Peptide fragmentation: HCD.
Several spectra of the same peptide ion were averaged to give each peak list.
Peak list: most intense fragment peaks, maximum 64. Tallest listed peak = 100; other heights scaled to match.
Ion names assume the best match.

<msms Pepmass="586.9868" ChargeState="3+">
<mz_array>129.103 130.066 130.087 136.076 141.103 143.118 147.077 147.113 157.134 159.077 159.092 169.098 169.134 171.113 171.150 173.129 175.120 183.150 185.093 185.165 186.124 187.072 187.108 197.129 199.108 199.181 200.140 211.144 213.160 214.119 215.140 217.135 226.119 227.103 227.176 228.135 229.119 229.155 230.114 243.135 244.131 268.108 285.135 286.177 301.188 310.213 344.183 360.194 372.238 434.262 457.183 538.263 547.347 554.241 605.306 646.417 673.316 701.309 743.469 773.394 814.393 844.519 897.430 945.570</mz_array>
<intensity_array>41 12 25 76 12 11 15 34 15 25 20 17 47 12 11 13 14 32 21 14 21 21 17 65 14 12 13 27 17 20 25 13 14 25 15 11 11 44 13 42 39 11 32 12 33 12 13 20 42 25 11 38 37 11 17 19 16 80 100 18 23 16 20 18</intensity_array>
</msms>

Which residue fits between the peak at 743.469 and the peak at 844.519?
Peak-to-peak difference 101.050; matches threonine (T), residue mass 101.048.

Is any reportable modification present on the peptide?
No reportable modification.

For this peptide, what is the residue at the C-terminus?
The residue is lysine (K).

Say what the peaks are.
y1 +K 147.113 | y4 +SSL 434.262 | y5 +I 547.347 | y6 +V 646.417 | y7 +P 743.469 | y7^2+ 372.238 | y8 +T 844.519 | y9 +T 945.570 | b2 +FH 285.135 | b4 +GD 457.183 | b6 +ML 701.309 | b7 +L 814.393 | y1-H2O 129.103 | y1-NH3 130.087 | b8-H2O 897.430 | a6 673.316 | PVI internal 310.213

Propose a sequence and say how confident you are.
FHGDMLLTTPVISSLK
Match confidence: secure, 99%
Runners-up: none in contention

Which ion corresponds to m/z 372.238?
The ion at m/z 372.238 is y7^2+, corresponding to the last 7 residues (PVISSLK), charge 2+.